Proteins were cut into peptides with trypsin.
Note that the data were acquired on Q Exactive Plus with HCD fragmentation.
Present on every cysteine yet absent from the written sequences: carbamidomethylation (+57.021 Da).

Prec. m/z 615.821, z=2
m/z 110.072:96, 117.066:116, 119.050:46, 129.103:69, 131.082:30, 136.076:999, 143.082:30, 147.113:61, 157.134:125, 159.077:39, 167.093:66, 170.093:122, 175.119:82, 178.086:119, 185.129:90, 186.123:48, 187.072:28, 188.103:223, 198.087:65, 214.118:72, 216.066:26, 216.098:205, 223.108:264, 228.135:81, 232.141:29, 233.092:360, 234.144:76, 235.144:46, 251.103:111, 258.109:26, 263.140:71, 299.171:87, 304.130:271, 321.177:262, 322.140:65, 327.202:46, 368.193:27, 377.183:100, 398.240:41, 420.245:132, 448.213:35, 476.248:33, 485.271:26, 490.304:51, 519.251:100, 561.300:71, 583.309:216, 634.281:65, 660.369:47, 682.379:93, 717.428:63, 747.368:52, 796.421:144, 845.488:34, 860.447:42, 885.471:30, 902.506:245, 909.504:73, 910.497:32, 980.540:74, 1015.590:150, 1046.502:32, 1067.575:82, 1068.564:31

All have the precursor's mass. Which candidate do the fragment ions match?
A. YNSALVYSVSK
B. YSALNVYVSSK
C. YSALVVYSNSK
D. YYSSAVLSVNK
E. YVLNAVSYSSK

Selected: B, YSALNVYVSSK. Tally of matched b and y ions: 7 for A, 12 for B, 8 for C, 2 for D and 7 for E.

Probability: 99%
Ions assigned: 147.11 -> y1+; 234.14 -> y2+; 321.18 -> y3+; 420.25 -> y4+; 583.31 -> y5+; 682.38 -> y6+; 796.42 -> y7+; 909.50 -> y8+; 980.54 -> y9+; 1067.58 -> y10+; 251.10 -> b2+; 322.14 -> b3+; 129.10 -> y1-H2O+; 233.09 -> b2-H2O+; 304.13 -> b3-H2O+; 223.11 -> a2+; 131.08 -> internal-SA-CO; 157.13 -> internal-AL-CO; 159.08 -> internal-SA; 185.13 -> internal-AL; 186.12 -> internal-NV-CO; 214.12 -> internal-NV; 228.14 -> internal-LN; 235.14 -> internal-VY-CO; 263.14 -> internal-VY; 299.17 -> internal-ALN; 327.20 -> internal-LNV; 377.18 -> internal-NVY; 398.24 -> internal-ALNV; 476.25 -> internal-NVYV; 136.08 -> imm(Y)